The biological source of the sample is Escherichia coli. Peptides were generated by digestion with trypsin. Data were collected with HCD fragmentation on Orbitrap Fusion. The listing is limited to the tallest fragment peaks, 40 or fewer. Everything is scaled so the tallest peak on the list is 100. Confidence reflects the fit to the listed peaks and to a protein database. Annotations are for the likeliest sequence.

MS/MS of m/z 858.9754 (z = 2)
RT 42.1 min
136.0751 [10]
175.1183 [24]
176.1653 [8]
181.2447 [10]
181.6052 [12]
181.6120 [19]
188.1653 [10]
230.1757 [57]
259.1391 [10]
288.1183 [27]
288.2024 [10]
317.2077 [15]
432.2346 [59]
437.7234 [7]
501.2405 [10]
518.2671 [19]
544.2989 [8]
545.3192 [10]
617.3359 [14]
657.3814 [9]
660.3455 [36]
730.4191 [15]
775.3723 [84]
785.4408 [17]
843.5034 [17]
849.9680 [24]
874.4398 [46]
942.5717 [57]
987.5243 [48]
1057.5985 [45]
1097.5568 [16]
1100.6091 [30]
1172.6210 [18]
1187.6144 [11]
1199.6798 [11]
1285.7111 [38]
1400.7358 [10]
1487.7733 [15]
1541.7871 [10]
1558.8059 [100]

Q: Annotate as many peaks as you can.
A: 175.1183 (y1 +R), 518.2671 (y5), 617.3359 (y6 +V), 730.4191 (y7 +L), 843.5034 (y8 +I), 942.5717 (y9 +V), 1057.5985 (y10 +D), 1172.6210 (y11 +D), 1285.7111 (y12 +I), 1400.7358 (y13 +D), 317.2077 (b1 +[TMT6plex]-S), 432.2346 (b2 +D), 545.3192 (b3 +I), 660.3455 (b4 +D), 775.3723 (b5 +D), 874.4398 (b6 +V), 987.5243 (b7 +I), 1100.6091 (b8 +L), 1199.6798 (b9 +V), 259.1391 (y2-NH3), 501.2405 (y5-NH3), 849.9680 (precursor-H2O++)

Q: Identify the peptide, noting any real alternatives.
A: [TMT6plex]-SDIDDVILVGGQTR, very high

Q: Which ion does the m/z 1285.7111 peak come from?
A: m/z 1285.7111 corresponds to y12, i.e. the last 12 residues (IDDVILVGGQTR), charge 1+.

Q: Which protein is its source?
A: Chaperone protein DnaK (dnaK, P0A6Z0), residues 332 to 345.